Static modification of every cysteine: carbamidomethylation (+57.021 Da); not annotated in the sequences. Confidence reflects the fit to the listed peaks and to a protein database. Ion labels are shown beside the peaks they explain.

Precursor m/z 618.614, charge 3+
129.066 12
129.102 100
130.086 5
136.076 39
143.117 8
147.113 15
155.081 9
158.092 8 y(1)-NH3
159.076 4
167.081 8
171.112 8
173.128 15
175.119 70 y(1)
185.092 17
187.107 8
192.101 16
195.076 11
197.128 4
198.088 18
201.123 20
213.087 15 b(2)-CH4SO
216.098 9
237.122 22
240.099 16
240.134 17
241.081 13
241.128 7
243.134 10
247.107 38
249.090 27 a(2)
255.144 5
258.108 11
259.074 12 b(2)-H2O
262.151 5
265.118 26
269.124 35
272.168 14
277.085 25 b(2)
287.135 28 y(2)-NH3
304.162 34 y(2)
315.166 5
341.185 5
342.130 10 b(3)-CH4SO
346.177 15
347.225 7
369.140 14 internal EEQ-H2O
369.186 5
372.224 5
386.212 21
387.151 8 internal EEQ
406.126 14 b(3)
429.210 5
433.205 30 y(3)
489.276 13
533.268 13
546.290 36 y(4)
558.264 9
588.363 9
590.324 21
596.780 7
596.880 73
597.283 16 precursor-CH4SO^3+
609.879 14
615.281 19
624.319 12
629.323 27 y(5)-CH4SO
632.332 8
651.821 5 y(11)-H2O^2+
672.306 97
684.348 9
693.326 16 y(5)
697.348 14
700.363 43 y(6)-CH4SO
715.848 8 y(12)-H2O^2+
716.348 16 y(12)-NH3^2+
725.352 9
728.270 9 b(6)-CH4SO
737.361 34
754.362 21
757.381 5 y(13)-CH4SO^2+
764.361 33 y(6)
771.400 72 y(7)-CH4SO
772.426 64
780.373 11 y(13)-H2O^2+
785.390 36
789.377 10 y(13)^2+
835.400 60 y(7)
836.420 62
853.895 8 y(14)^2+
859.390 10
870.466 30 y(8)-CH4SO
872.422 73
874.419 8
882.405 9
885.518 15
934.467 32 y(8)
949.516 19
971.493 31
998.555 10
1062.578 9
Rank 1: M(+15.99)EEQEEKVAAM(+15.99)LEER
ID confidence: 99%
Alternative assignments: none close
Modified residues: oxidation on M1 and oxidation on M11; Chemical formula: C74H124N20O31S2; Calculated mass: 1852.8183 Da; Share of listed intensity explained: 35%; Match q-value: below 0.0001; From protein: Myosin motor domain-containing protein (DPMN_026642, A0A9D4RDQ0); Residues: 824-838; Protein's organism: Dreissena polymorpha

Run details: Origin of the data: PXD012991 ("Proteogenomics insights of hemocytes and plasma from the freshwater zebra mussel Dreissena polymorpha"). The biological material was derived from Dreissena polymorpha. Protease: trypsin. The instrument in this experiment was Q Exactive.